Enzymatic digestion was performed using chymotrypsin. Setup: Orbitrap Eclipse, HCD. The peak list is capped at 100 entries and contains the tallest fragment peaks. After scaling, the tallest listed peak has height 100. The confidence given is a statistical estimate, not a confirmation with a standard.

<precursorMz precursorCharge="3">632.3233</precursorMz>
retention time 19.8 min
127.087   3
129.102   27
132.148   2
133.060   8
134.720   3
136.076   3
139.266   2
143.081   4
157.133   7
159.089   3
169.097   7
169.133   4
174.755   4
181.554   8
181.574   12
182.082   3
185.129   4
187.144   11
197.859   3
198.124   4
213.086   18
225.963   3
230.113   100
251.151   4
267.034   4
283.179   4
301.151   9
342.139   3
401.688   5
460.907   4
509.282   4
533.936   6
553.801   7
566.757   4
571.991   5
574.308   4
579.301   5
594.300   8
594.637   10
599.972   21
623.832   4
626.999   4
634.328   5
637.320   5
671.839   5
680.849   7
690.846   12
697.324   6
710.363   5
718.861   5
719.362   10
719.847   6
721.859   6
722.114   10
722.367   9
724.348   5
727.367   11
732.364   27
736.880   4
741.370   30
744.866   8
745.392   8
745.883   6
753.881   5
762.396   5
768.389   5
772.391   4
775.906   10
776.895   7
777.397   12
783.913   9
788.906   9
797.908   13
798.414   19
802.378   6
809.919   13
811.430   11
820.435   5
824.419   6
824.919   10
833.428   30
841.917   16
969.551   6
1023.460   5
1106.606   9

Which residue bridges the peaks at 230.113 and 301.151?
The gap is 71.038, which matches alanine (A), residue mass 71.037.

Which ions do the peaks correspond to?
133.060 = y1 +N; 230.113 = y2 +P; 301.151 = y3 +A; 185.129 = b2 +AI; 969.551 = b9; 1106.606 = b10 +H; 553.801 = b10++; 690.846 = b12++ +C[Carbamidomethyl]N; 741.370 = b13++ +T; 797.908 = b14++ +I; 833.428 = b15++ +A; 213.086 = y2-NH3; 753.881 = y13-H2O++; 509.282 = b5-H2O; 732.364 = b13-H2O++; 788.906 = b14-H2O++; 824.419 = b15-H2O++; 824.919 = b15-NH3++; 157.133 = a2; 169.097 = internal AP; 251.151 = internal IH; 798.414 = b14++ 13C

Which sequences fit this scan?
  AIEGRKSNIHC[Carbamidomethyl]NTIAPN	99%